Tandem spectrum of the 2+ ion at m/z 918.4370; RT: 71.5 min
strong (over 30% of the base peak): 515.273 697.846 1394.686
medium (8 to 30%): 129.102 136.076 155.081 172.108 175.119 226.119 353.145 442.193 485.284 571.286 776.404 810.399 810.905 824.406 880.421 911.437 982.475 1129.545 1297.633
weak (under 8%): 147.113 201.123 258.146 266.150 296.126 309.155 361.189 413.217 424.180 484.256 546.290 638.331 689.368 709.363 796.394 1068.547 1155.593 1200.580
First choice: ESPGAPPAFASPPDPWGR
Probability: 99%
Molecular formula: C84H118N22O25; Calculated monoisotopic mass: 1834.8638 Da; Explained intensity: 74%; Backbone bonds with an ion: 10 of 17; Species: Mus musculus; Residues the ladder does not order: E1-S2, P3-A5, P12-D14, P15-G17
Peak annotations:
PG internal	155.081
y1	175.119
PGA internal	226.119
APP internal	266.150
b3-H2O	296.126
b4-H2O	353.145
PPAF internal	413.217
b5-H2O	424.180
b5	442.193
PPAFA internal	484.256
y4	515.273
PPAFAS internal	571.286
y13++	697.846
y16++	810.399
y16++ 13C	810.905
y7	824.406
y8	911.437
y9	982.475
y10	1129.545
y11	1200.580
y12	1297.633
y13	1394.686

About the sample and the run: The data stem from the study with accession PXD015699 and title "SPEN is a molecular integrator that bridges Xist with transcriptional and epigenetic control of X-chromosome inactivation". In terms of species, the sample is from Mus musculus. Sample conditions: material: nuclear extract; extract: GFP-trap immunoprecipitate. Cleaved with trypsin. Tandem mass spectra were obtained on Q Exactive HF-X by means of HCD fragmentation.